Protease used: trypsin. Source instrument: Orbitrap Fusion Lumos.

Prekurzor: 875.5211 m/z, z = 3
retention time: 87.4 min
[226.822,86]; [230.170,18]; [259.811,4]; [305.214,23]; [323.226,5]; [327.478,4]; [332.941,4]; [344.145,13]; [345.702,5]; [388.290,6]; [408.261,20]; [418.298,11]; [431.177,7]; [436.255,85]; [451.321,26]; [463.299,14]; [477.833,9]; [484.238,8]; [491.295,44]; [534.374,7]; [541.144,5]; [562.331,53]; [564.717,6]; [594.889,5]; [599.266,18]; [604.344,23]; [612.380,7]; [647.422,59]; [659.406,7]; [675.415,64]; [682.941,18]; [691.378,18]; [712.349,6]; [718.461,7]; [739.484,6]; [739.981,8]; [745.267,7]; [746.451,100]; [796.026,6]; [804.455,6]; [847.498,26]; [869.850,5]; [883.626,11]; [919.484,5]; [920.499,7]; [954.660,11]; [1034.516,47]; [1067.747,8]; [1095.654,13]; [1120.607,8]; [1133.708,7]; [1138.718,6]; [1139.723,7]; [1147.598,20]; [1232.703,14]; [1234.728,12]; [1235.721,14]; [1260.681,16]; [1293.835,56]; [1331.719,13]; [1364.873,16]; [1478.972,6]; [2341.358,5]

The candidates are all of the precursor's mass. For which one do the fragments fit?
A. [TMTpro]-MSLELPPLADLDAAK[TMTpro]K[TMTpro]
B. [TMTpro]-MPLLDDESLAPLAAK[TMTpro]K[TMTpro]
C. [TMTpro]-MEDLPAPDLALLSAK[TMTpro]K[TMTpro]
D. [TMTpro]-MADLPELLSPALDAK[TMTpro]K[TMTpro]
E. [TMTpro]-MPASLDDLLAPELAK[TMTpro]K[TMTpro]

Choice E, [TMTpro]-MPASLDDLLAPELAK[TMTpro]K[TMTpro]. b and y ion matches: 5 for A, 5 for B, 5 for C, 5 for D and 21 for E.

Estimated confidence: high, 99%
Peaks accounted for:
436.255,b1+
647.422,y6++
1293.835,y6+
1034.516,b7+
451.321,y1+
604.344,b3+
305.214,whole tag
1147.598,b8+
408.261,a1+
682.941,y7++
599.266,internal PASLDD
691.378,b4+
1364.873,y7+
1260.681,b9+
344.145,internal LDD
1331.719,b10+
954.660,y3+
883.626,y2+
477.833,y3++
1067.747,y4+
739.981,y8++ isotope
484.238,internal PASLD
534.374,y4++
431.177,internal SLDD
804.455,b5+
796.026,y9++
739.484,y8++
919.484,b6+
869.850,parent-NH3+++